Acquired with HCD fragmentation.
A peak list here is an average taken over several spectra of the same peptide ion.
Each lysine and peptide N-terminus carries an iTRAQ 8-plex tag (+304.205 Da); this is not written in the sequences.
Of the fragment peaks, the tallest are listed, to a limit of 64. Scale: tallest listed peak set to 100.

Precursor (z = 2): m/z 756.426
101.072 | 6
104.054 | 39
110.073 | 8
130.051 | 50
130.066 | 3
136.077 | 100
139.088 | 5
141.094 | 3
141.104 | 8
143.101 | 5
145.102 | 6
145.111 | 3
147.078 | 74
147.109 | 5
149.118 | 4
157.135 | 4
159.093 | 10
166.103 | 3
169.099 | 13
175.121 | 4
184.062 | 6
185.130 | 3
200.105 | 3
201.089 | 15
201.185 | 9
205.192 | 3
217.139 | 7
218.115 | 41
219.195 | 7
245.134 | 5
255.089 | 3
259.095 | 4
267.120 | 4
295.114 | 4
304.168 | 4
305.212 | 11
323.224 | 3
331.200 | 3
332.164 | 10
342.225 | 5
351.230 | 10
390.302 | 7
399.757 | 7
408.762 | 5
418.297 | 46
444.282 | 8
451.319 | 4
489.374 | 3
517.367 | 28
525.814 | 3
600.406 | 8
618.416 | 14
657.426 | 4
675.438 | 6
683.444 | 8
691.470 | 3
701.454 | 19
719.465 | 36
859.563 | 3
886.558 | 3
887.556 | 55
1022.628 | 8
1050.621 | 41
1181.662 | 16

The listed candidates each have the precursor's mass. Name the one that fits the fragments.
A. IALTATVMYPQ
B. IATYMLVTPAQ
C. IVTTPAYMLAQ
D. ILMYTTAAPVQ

C, which is IVTTPAYMLAQ.

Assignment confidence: 99%
Explained peaks:
Imm-Q 101.07
Imm-M 104.05
y1-NH3 130.05
Imm-Y 136.08
internal PA-CO 141.10
y1 147.08
internal LA-CO 157.14
internal PA 169.10
internal LA 185.13
y2-H2O 200.11
y2-NH3 201.09
internal ML-CO 217.14
y2 218.12
internal ML 245.13
internal YM-CO 267.12
internal YM 295.11
cleaved tag 305.21
y3 331.20
internal PAY 332.16
a1 390.30
b1 418.30
a2 489.37
b2 517.37
b3-H2O 600.41
b3 618.42
a4 691.47
b4-H2O 701.45
b4 719.47
a6 859.56
b6 887.56
a7 1022.63
b7 1050.62
b8 1181.66